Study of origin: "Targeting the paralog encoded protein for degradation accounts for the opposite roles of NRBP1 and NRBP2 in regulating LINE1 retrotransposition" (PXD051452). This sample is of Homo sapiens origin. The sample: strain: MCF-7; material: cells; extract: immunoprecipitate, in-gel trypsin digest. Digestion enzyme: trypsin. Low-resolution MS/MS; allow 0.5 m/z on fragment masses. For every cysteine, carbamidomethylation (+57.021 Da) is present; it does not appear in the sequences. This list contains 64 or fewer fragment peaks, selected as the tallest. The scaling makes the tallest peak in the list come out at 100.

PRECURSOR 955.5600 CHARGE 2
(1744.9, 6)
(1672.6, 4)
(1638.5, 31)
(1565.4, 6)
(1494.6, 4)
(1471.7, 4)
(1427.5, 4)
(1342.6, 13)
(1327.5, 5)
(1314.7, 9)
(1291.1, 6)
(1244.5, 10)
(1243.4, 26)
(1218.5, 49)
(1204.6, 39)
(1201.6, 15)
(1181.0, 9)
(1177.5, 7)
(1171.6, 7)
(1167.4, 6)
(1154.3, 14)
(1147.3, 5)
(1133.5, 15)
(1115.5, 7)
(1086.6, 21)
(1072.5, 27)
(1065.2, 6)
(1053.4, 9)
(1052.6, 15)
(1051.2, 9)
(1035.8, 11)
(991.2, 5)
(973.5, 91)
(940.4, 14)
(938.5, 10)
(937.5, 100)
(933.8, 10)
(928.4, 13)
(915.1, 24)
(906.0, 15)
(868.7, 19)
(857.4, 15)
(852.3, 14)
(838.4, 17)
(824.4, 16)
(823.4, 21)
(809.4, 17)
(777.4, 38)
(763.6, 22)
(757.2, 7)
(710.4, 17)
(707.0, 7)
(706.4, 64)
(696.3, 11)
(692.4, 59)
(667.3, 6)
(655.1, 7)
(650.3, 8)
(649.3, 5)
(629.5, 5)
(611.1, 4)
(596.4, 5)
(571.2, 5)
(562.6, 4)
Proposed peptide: AVLQALEVLPVAPPPE(me)PR
Certainty: unlikely
Precursor neutral mass: 1909.105 Da
Marked peaks:
  706.4 y6
  777.4 y7
  973.5 y9
  1086.6 y10
  1314.7 y12
  596.4 b6
  937.5 b9
  1133.5 b11
  1204.6 b12
  1115.5 b11-H2O
  938.5 b9 13C